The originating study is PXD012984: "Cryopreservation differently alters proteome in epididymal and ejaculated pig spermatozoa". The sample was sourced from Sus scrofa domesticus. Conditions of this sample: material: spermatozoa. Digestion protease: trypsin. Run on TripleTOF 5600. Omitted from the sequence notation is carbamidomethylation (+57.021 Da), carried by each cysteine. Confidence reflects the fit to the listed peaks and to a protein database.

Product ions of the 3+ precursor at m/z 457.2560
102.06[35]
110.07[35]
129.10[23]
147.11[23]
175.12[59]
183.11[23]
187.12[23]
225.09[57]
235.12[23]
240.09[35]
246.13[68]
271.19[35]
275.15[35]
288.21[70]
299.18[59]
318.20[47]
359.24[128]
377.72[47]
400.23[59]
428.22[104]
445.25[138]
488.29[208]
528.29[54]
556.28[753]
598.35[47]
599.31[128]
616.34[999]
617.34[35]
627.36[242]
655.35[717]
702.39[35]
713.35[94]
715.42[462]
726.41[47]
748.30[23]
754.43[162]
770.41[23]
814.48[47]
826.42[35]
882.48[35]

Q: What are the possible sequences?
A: RAAEQVVQEALR
Reliability: 0.99
Runners-up: none

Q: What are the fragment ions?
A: immonium E 102.06, y1 175.12, a3 271.19, y2 288.21, b3 299.18, y3 359.24, b7 2+ 377.72, b4 428.22, y4 488.29, a5 528.29, b5 556.28, y5-NH3 599.31, y5 616.34, a6 627.36, b6 655.35, y6 715.42, b7 754.43, y7 814.48, b8 882.48

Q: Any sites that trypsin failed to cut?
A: 1: after R1.

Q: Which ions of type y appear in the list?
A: y1, y2, y3, y4, y5, y6 and y7.

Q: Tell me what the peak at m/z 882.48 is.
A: It is b8 at m/z 882.48: the first 8 residues (RAAEQVVQ), charge 1+.